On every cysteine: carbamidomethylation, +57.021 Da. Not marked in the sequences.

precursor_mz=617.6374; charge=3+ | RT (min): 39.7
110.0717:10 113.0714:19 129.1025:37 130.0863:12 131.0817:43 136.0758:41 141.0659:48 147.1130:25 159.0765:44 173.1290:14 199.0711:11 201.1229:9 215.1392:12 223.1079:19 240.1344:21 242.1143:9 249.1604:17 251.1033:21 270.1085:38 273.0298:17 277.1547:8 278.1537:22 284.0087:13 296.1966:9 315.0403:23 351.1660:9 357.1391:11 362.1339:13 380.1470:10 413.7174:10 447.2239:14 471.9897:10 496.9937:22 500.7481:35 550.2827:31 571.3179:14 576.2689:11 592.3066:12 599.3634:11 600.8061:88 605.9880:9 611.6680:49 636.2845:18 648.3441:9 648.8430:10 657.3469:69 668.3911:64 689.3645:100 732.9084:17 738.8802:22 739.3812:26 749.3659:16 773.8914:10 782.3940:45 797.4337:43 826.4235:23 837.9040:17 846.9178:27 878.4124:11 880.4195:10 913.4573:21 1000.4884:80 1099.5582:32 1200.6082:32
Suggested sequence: GTESYLTVSSHPNSLMK
Reliability: 0.99
Molecular formula: C79H127N21O28S; Calculated monoisotopic mass: 1849.8880 Da; Precursor mass error: +1.3 ppm; Intensity explained: 70%
Matched peaks:
147.11 y1 +K
278.15 y2 +M
689.36 y6
826.42 y7 +H
413.72 y7++
913.46 y8 +S
1000.49 y9 +S
500.75 y9++
1099.56 y10 +V
550.28 y10++
1200.61 y11 +T
600.81 y11++
657.35 y12++ +L
738.88 y13++ +Y
782.39 y14++ +S
846.92 y15++ +E
159.08 b2 +GT
129.10 y1-H2O
130.09 y1-NH3
648.34 y12-H2O++
141.07 b2-H2O
270.11 b3-H2O
357.14 b4-H2O
131.08 a2
173.13 internal-TV-CO
201.12 internal-TV
215.14 internal-LT
223.11 internal-SY-CO
249.16 internal-YL-CO
251.10 internal-SY
277.15 internal-YL
362.13 internal-ESY-H2O
380.15 internal-ESY
110.07 H immonium
136.08 Y immonium
648.84 y12-H2O++ isotope
739.38 y13++ isotope

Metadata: organism=Homo sapiens. The data were collected using HCD fragmentation.